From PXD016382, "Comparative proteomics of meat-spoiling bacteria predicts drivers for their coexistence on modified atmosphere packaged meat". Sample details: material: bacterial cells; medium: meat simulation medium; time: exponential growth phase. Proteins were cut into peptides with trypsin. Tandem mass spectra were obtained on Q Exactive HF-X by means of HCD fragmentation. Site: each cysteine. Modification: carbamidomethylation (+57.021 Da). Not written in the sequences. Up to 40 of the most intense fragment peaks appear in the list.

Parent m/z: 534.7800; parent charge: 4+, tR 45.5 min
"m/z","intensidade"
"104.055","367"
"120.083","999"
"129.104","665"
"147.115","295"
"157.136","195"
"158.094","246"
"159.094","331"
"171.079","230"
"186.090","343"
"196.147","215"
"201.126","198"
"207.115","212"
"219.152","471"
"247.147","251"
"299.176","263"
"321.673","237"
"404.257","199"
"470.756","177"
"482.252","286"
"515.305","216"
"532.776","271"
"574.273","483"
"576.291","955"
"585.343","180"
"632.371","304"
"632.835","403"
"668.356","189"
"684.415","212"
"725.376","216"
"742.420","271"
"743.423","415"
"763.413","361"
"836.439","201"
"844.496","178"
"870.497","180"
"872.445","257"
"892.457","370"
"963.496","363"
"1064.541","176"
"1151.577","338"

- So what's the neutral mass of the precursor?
  That works out to 2135.091 Da: (m/z − 1.00728) × 4.

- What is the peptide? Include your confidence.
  {"MKANELNALSTAEMVEKEK": "secure, 99%"}

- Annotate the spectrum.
  m/z 147.115: y1
m/z 404.257: y3
m/z 632.371: y5
m/z 763.413: y6
m/z 892.457: y7
m/z 963.496: y8
m/z 482.252: y8++
m/z 1064.541: y9
m/z 532.776: y9++
m/z 1151.577: y10
m/z 576.291: y10++
m/z 632.835: y11++
m/z 668.356: y12++
m/z 725.376: y13++
m/z 574.273: b5
m/z 872.445: b8
m/z 129.104: y1-H2O
m/z 158.094: int(AN-CO)
m/z 186.090: int(AN)
m/z 201.126: int(LS)
m/z 299.176: int(LNA)
m/z 104.055: imm M

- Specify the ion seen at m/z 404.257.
  m/z 404.257 = y3; the last 3 residues (KEK), charge 1+.